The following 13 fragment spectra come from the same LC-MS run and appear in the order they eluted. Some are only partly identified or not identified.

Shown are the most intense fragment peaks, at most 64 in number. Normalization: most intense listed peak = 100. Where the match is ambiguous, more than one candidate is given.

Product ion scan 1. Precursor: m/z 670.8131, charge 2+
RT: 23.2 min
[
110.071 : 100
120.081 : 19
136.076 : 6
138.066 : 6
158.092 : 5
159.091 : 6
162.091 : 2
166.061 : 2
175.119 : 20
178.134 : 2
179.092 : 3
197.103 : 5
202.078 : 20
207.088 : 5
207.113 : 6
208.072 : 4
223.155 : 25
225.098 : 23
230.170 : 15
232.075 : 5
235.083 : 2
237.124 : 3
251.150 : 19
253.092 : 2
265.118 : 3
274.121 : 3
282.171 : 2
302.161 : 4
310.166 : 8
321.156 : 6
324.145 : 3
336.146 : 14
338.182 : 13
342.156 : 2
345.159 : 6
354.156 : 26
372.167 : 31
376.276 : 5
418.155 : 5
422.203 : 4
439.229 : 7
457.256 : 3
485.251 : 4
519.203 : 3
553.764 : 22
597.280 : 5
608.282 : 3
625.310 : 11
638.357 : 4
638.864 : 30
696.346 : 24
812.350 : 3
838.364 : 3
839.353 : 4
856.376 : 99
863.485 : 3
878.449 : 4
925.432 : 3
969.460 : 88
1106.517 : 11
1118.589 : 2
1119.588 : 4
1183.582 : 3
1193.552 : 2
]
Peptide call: FSHLC(+57.02)AWTYR (prob. 0.99)
Modified residues: carbamidomethylation on C5; Share of listed intensity explained: 80%
Peaks accounted for: 110.071 (immonium H), 856.376 (y6), 969.460 (y7), 372.167 (b3), 354.156 (b3-H2O), 223.155 (internal-HL-CO), 696.346 (y5), 225.098 (internal-SH), 553.764 (y8++), 175.119 (y1), 120.081 (immonium F), 251.150 (internal-HL), 338.182 (y2), 625.310 (y4), 1106.517 (y8), 439.229 (y3), 321.156 (y2-NH3), 345.159 (internal-LC(+57.02)A), 136.076 (immonium Y), 159.091 (immonium W), 207.113 (a2), 207.088 (internal-SH-H2O), 232.075 (internal-C(+57.02)A), 158.092 (y1-NH3), 197.103 (internal-SH-CO), 418.155 (internal-C(+57.02)AW), 597.280 (y9++), 422.203 (y3-NH3), 839.353 (y6-NH3), 485.251 (b4), 457.256 (a4), 608.282 (y4-NH3), 237.124 (internal-TY-CO), 265.118 (internal-TY), 838.364 (y6-H2O), 519.203 (internal-C(+57.02)AWT), 274.121 (internal-LC(+57.02)), 1193.552 (y9)

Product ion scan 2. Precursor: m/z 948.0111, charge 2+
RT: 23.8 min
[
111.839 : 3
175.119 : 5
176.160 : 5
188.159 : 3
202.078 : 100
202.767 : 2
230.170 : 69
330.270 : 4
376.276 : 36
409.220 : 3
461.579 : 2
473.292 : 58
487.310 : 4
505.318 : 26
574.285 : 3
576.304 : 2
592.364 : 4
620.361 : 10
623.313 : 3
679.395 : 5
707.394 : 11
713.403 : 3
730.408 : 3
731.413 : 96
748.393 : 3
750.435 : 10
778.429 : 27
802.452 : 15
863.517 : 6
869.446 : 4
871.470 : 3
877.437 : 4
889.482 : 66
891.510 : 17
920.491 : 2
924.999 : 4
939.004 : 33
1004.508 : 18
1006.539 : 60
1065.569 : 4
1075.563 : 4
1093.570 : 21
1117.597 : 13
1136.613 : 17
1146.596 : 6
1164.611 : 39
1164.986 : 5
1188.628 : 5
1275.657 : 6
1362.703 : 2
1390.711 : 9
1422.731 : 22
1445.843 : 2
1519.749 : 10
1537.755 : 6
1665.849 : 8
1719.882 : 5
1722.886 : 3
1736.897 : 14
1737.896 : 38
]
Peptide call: K(+229.16)DFSAIDSAPEEK(+229.16) (prob. 0.95)
Modified residues: a TMT 6/10/11-plex tag on K1 and a TMT 6/10/11-plex tag on K13; Share of listed intensity explained: 76%
Peaks accounted for: 731.413 (y4), 230.170 (whole tag), 889.482 (y6), 1006.539 (b7), 473.292 (b2), 1164.611 (b9), 376.276 (y1), 939.004 (precursor-H2O++), 778.429 (b5), 505.318 (y2), 1422.731 (y11), 1093.570 (b8), 1004.508 (y7), 891.510 (b6), 1136.613 (a9), 802.452 (y5), 1117.597 (y8), 707.394 (b4), 750.435 (a5), 1519.749 (b12), 620.361 (b3), 1390.711 (b11), 863.517 (a6), 1146.596 (b9-H2O), 1275.657 (y10), 1537.755 (y12), 1188.628 (y9), 679.395 (a4), 330.270 (a1), 1075.563 (b8-H2O), 487.310 (y2-H2O), 592.364 (a3), 871.470 (y6-H2O), 713.403 (y4-H2O), 1362.703 (a11)

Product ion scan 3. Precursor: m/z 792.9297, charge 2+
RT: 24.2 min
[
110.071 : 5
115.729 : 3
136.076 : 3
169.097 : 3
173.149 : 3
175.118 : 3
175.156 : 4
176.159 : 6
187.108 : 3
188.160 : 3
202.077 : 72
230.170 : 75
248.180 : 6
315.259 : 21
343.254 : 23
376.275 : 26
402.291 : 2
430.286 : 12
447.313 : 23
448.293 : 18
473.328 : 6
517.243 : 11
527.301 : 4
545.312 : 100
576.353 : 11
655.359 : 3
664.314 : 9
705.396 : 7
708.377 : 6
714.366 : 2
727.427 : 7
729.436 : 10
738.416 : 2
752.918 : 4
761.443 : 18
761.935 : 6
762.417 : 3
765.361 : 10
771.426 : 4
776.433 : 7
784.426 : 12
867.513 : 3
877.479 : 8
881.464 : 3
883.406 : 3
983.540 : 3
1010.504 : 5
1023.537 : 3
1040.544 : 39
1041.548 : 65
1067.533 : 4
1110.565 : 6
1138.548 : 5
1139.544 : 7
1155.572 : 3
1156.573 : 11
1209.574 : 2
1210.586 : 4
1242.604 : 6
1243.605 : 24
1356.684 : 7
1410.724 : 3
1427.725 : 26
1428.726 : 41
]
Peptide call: (+229.16)-ISN(+0.98)YTAEEAK(+229.16) (prob. 0.99)
Modified residues: a TMT 6/10/11-plex tag on the N-terminus, deamidation on N3 and a TMT 6/10/11-plex tag on K10; Share of listed intensity explained: 47%
Peaks accounted for: 545.312 (b3), 230.170 (whole tag), 1040.544 (y7), 376.275 (y1), 343.254 (b1), 447.313 (y2), 315.259 (a1), 430.286 (b2), 576.353 (y3), 877.479 (y6), 1139.544 (b8 isotope), 776.433 (y5), 705.396 (y4), 1242.604 (y9), 708.377 (b4), 1138.548 (b8), 527.301 (b3-H2O), 1155.572 (y8), 136.076 (immonium Y), 402.291 (a2), 1209.574 (b9)

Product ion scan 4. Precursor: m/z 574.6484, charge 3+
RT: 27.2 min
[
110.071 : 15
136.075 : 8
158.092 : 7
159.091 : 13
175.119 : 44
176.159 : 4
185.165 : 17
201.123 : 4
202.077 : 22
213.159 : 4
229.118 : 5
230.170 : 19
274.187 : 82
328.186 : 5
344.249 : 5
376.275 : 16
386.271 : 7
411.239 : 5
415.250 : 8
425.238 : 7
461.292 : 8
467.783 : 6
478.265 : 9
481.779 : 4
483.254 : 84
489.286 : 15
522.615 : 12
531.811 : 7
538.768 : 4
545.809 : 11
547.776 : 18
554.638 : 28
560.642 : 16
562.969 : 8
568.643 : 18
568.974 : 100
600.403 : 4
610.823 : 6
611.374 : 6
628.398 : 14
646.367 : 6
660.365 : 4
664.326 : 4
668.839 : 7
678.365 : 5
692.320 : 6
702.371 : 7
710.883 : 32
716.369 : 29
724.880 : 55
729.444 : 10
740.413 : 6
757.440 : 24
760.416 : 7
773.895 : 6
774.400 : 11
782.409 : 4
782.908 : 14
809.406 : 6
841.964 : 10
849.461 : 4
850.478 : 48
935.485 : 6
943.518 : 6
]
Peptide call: unidentified

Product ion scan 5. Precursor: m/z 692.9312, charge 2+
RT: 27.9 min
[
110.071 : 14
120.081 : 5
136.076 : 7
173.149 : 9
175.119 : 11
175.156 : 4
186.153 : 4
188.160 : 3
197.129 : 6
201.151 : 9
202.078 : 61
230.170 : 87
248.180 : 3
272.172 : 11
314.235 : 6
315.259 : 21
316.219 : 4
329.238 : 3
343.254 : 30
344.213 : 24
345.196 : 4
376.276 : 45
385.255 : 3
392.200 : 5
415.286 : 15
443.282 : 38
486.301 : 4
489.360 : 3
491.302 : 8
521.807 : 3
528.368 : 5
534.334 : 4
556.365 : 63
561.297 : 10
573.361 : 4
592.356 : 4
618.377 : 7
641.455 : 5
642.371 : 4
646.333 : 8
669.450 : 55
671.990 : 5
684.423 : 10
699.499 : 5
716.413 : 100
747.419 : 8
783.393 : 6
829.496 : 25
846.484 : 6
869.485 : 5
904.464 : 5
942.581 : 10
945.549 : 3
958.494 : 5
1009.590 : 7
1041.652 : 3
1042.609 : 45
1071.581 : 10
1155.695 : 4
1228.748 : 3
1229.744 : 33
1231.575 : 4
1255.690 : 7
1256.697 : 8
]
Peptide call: (+229.16)-NVIIPQDK(+229.16) (prob. 0.99)
Modified residues: a TMT 6/10/11-plex tag on the N-terminus and a TMT 6/10/11-plex tag on K8; Share of listed intensity explained: 54%
Peaks accounted for: 716.413 (y4), 230.170 (whole tag), 556.365 (b3), 669.450 (b4), 376.276 (y1), 443.282 (b2), 829.496 (y5), 344.213 (b1), 415.286 (a2), 942.581 (y6), 684.423 (precursor-NH3++), 491.302 (y2), 1009.590 (b7), 641.455 (a4), 528.368 (a3), 316.219 (a1), 1041.652 (y7)

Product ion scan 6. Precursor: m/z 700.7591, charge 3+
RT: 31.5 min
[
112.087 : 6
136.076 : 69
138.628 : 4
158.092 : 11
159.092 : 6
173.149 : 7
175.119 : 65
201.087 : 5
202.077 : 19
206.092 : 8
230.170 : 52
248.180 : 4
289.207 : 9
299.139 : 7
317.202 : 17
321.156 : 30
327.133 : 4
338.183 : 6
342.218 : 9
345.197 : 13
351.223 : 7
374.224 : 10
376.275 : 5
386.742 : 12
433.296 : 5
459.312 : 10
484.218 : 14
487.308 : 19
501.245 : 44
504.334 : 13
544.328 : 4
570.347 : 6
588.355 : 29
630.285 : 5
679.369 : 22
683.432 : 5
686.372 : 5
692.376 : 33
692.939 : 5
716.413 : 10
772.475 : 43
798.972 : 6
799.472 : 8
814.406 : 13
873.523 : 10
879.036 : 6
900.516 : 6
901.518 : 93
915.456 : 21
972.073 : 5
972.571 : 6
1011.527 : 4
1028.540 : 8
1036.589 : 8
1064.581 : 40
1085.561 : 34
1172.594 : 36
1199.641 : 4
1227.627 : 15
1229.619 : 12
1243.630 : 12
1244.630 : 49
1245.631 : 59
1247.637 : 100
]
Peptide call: (+229.16)-N(+0.98)GTAVAIIGK(+229.16)PN(+0.98)AGK(+229.16) (prob. 0.35)
Peaks accounted for: 230.170 (whole tag), 487.308 (y3-NH3), 317.202 (a1), 345.197 (b1), 504.334 (y3), 374.224 (a2), 716.413 (y5), 799.472 (b12++ isotope), 798.972 (b12++), 376.275 (y1), 433.296 (y2)

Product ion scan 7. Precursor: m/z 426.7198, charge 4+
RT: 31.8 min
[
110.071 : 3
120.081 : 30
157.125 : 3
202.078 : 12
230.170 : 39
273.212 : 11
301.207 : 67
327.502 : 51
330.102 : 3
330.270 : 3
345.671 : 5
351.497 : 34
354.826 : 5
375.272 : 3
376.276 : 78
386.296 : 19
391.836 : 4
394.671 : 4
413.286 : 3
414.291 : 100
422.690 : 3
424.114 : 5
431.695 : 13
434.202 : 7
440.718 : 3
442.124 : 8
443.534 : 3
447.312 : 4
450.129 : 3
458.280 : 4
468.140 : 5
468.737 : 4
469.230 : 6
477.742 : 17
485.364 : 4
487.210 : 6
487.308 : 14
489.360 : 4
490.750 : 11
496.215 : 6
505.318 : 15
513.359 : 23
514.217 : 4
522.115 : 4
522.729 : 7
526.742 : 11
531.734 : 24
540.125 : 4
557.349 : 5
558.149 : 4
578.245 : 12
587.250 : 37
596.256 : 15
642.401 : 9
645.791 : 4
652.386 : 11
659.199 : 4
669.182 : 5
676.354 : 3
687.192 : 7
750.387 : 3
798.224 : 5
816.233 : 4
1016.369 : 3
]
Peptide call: (+229.16)-ALVEAEGDFEK(+229.16) + a calcium ion in place of two protons (+37.947 Da) (site open) (prob. 0.90)
Peaks accounted for: 414.291 (b2), 376.276 (y1), 301.207 (b1), 230.170 (whole tag), 587.250 (y8-H2O++), 120.081 (immonium F), 531.734 (y7++), 513.359 (b3), 386.296 (a2), 596.256 (y8++), 505.318 (y2), 487.308 (y2-H2O), 431.695 (y5++), 273.212 (a1), 652.386 (y3), 642.401 (b4), 522.729 (y7-H2O++), 487.210 (y6-H2O++), 496.215 (y6++), 394.671 (y4-NH3++), 645.791 (y9++), 485.364 (a3), 422.690 (y5-H2O++)

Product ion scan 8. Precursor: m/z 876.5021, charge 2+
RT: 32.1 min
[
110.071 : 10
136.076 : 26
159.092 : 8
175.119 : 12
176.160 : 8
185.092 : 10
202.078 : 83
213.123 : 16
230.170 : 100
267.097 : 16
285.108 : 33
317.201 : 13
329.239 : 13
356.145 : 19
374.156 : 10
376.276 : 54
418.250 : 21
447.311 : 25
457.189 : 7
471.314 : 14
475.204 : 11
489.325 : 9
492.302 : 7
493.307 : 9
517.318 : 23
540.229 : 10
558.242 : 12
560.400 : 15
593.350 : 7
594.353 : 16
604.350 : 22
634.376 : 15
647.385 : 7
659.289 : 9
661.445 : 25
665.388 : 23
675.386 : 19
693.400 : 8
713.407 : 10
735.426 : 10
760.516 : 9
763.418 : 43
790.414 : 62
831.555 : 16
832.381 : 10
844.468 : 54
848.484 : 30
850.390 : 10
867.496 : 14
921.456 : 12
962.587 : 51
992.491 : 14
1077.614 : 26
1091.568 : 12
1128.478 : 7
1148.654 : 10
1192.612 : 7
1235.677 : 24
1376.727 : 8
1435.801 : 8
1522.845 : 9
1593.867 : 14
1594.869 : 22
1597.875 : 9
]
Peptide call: (+229.16)-STVSAN(+0.98)MAVTLAK(+229.16) (prob. 0.99)
Modified residues: a TMT 6/10/11-plex tag on the N-terminus, deamidation on N6 and a TMT 6/10/11-plex tag on K13; Share of listed intensity explained: 48%
Peaks accounted for: 230.170 (whole tag), 790.414 (b6), 376.276 (y1), 962.587 (y7), 1077.614 (y8), 447.311 (y2), 661.445 (y4), 1235.677 (y10), 517.318 (b3), 604.350 (b4), 418.250 (b2), 675.386 (b5), 831.555 (y6), 560.400 (y3), 992.491 (b8), 867.496 (precursor-H2O++), 317.201 (b1), 921.456 (b7), 1091.568 (b9), 1148.654 (y9), 760.516 (y5), 489.325 (a3), 1376.727 (b12), 1435.801 (y12), 1192.612 (b10)

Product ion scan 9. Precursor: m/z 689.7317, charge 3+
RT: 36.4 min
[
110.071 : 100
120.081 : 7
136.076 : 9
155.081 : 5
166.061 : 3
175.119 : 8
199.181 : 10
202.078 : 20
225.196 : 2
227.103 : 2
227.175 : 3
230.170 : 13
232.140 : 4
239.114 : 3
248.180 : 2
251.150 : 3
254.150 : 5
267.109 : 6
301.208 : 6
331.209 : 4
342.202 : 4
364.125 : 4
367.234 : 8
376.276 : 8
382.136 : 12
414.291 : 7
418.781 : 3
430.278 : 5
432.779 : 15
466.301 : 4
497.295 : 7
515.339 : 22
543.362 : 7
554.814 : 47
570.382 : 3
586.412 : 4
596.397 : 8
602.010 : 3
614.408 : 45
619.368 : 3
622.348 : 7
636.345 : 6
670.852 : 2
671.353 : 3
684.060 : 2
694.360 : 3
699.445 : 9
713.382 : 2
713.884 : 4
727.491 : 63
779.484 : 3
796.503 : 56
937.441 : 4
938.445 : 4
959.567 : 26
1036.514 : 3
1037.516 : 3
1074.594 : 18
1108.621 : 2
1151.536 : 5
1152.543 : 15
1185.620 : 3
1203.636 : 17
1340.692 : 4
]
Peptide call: (+229.16)-AITVLHEDYPGVLVVGR (prob. 0.99)
Modified residues: a TMT 6/10/11-plex tag on the N-terminus; Share of listed intensity explained: 83%
Peaks accounted for: 110.071 (immonium H), 727.491 (b5), 796.503 (y8), 554.814 (b8++), 614.408 (b4), 959.567 (y9), 515.339 (b3), 1074.594 (y10), 1203.636 (y11), 432.779 (b6++), 230.170 (whole tag), 382.136 (internal-HED), 136.076 (immonium Y), 699.445 (y7), 596.397 (b4-H2O), 175.119 (y1), 367.234 (internal-PGVL), 414.291 (b2), 497.295 (b7++), 543.362 (y5), 267.109 (internal-HE), 636.345 (b9++), 301.208 (b1), 254.150 (internal-PGV), 430.278 (y4), 155.081 (internal-PG), 1340.692 (y12), 466.301 (internal-PGVLV), 364.125 (internal-HED-H2O), 331.209 (y3), 586.412 (a4), 713.884 (b11++ isotope), 232.140 (y2), 251.150 (internal-LH), 239.114 (internal-HE-CO), 779.484 (y8-NH3), 1185.620 (y11-H2O), 671.353 (y12++ isotope), 670.852 (y12++), 1108.621 (b8), 713.382 (b11++), 684.060 (precursor-NH3+++)

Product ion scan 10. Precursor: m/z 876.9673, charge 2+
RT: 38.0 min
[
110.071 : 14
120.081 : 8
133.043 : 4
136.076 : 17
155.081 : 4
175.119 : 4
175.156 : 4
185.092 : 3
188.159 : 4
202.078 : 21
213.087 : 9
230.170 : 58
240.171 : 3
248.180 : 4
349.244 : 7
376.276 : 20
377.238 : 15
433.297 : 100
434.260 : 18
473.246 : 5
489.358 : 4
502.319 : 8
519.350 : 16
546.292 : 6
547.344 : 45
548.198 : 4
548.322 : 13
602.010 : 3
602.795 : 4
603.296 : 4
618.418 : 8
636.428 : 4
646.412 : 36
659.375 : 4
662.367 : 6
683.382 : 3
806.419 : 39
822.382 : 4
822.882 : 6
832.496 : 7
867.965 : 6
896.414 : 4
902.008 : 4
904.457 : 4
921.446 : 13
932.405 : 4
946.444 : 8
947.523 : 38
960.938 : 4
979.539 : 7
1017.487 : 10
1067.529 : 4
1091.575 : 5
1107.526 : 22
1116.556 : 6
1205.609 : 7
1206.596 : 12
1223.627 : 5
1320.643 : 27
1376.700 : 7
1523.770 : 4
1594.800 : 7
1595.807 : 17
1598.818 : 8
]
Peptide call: (+229.16)-FGLVWDGSNN(+0.98)GK(+229.16) (prob. 0.99)
Modified residues: a TMT 6/10/11-plex tag on the N-terminus, deamidation on N10 and a TMT 6/10/11-plex tag on K12; Share of listed intensity explained: 68%
Peaks accounted for: 433.297 (y2), 230.170 (whole tag), 547.344 (b3), 806.419 (y6), 947.523 (b6), 646.412 (b4), 1320.643 (b10), 1107.526 (y8), 376.276 (y1), 434.260 (b2), 519.350 (a3), 377.238 (b1), 921.446 (y7), 548.322 (y3), 1206.596 (y9), 120.081 (immonium F), 618.418 (a4), 349.244 (a1), 832.496 (b5), 1376.700 (y11), 1205.609 (b9), 867.965 (precursor-H2O++), 662.367 (y4), 1091.575 (b8)

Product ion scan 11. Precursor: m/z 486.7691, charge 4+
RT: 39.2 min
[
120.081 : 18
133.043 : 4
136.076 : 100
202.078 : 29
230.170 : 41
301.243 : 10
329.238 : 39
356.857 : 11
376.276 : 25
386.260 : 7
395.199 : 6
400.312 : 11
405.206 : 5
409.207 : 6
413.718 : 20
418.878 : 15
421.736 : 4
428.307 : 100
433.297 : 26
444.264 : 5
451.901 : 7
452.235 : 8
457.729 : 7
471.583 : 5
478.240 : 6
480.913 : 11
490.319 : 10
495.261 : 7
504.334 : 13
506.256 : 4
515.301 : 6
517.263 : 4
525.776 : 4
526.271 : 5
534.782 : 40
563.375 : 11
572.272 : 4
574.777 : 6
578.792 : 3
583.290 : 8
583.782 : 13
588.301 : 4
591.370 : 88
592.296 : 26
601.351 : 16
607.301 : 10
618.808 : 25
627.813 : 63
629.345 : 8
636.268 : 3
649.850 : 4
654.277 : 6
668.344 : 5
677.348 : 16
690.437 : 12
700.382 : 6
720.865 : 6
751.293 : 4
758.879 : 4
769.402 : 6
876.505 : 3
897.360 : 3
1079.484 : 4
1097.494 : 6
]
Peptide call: no reliable match

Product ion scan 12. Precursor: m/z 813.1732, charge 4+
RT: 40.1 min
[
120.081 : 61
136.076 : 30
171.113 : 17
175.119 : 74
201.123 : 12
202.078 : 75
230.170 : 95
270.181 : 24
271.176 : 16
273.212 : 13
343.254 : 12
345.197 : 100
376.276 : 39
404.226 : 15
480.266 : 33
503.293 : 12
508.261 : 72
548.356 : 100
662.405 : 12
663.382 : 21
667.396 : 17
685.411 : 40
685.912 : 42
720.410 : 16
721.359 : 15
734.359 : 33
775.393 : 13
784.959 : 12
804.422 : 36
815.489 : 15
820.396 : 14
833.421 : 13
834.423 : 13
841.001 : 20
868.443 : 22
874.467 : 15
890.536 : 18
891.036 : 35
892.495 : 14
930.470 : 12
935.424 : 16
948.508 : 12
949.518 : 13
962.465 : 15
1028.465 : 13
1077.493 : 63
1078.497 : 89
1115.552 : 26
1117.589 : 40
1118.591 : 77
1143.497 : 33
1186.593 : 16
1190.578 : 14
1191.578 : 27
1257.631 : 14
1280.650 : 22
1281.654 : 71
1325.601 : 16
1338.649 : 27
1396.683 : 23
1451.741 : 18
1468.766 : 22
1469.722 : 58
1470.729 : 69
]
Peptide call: (+229.16)-LIETYYK(+229.16)PTLVFTDGN(+0.98)N(+0.98)GEMVASAR (prob. 0.80)
Peaks accounted for: 230.170 (whole tag), 175.119 (y1), 120.081 (immonium F), 685.912 (b7++ isotope), 685.411 (b7++), 891.036 (b11++ isotope), 136.076 (immonium Y), 841.001 (b10++), 890.536 (b11++), 935.424 (y9), 404.226 (y4), 820.396 (y8), 343.254 (b1), 503.293 (y5)

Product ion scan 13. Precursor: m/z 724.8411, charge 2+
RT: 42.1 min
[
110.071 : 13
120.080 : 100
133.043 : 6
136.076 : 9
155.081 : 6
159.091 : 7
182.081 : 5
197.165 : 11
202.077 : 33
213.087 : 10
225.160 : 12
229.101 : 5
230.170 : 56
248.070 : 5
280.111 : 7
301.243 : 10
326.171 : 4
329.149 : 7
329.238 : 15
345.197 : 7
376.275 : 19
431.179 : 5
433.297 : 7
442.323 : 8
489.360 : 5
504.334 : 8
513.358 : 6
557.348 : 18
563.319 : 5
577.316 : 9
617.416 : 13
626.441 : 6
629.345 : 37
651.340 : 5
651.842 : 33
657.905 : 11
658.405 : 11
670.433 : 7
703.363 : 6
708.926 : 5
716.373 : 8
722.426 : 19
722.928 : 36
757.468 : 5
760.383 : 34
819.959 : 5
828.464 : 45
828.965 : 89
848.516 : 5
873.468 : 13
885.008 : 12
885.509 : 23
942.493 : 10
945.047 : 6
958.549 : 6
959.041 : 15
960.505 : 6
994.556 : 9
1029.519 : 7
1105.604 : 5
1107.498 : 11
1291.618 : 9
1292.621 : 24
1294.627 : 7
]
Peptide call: (+229.16)-GVQDMLSC(+57.02)FY (prob. 0.85)
Modified residues: a TMT 6/10/11-plex tag on the N-terminus and carbamidomethylation on C8; Share of listed intensity explained: 29%
Peaks accounted for: 120.080 (immonium F), 230.170 (whole tag), 629.345 (b4), 760.383 (b5), 873.468 (b6), 942.493 (b7-H2O), 136.076 (immonium Y), 329.149 (y2), 133.043 (immonium C(cam)), 960.505 (b7), 182.081 (y1)

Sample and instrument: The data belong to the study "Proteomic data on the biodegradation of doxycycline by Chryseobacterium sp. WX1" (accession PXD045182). This sample is of Chryseobacterium sp. P567 origin. Conditions of this sample: strain: WX1; material: cells; time: 24 h; medium: doxycycline degradation medium. Digestion enzyme: trypsin. Recorded with HCD fragmentation (instrument: Orbitrap Exploris 480).